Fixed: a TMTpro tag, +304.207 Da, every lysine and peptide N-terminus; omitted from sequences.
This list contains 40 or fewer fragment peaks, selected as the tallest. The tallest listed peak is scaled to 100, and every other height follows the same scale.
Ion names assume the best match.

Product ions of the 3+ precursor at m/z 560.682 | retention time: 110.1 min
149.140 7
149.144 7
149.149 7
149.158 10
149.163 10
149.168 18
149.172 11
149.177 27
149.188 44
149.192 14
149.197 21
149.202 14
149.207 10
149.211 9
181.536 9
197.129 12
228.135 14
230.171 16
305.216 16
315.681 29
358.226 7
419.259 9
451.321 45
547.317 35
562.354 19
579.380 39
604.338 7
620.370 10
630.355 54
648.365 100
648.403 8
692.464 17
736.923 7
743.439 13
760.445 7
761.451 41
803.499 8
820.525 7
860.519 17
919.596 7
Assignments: b_4 (648.365), b_4-H2O (630.355), y_1 (451.321), b_5 (761.451), y_2 (579.380), b_3 (547.317), y_2-NH3 (562.354), b_6 (860.519), y_3 (692.464), tag ion (305.216), int VQ (228.135), b_5-H2O (743.439), a_4 (620.370), b_2 (419.259), y_4-NH3 (803.499), y_4 (820.525), y_5 (919.596)
Best hit: GGQTIVQLQK [0.99]
Molecular formula: C62[13C]14H132N16[15N]4O21
Monoisotopic mass: 1679.0227 Da
Bond coverage: 8 of 9
Measured neutral mass: 1679.024 Da

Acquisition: The sample originates from Mus musculus. Recorded for this sample: strain: Ts65Dn x B6C3F1 offspring; material: cerebral cortex synaptic fraction; extract: Triton-insoluble synaptic fraction. enzyme=trypsin. Recorded on Orbitrap Fusion.